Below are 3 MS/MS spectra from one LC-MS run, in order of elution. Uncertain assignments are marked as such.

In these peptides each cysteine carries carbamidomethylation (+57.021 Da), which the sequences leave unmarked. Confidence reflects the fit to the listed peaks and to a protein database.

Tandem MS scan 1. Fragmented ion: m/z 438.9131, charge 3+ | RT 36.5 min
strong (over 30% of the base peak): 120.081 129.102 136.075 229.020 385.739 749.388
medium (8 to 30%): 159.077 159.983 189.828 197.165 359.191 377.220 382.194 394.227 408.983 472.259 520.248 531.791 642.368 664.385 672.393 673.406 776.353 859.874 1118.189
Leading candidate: unassigned

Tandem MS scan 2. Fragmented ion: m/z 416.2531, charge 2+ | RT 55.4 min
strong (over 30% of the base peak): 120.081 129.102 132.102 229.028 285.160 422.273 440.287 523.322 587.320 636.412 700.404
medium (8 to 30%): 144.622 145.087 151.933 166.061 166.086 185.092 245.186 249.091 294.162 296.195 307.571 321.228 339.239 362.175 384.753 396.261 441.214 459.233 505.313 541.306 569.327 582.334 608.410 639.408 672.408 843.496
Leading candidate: KPITM(ox)LL [80%]
What each peak is: 132.102 [y1] | 245.186 [y2] | 339.239 [b3] | 440.287 [b4] | 587.320 [b5] | 294.162 [b5++] | 700.404 [b6] | 639.408 [y6-CH4SO] | 321.228 [b3-H2O] | 422.273 [b4-H2O] | 523.322 [b5-CH4SO] | 285.160 [b5-H2O++] | 672.408 [a6] | 249.091 [internal TM(ox)] | 362.175 [internal ITM(ox)]

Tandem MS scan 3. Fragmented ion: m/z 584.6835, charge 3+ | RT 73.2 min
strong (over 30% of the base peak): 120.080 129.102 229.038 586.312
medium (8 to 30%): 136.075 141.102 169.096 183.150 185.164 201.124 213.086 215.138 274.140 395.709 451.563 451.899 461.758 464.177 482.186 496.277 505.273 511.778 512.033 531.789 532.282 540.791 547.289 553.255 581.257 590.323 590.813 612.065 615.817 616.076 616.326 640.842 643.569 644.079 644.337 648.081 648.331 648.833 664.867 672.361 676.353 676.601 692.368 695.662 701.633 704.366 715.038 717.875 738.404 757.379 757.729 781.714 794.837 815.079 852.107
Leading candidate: no peptide assigned

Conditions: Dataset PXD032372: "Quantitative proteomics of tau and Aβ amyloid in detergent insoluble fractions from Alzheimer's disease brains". The sample analysed here came from Homo sapiens. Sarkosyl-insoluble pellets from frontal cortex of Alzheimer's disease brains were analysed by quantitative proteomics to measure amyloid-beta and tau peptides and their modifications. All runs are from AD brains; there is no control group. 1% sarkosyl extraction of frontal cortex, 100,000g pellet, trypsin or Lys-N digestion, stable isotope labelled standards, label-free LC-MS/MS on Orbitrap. Peptides were produced with Lys-N as the protease. MS instrument: Orbitrap Eclipse | fragmentation: HCD.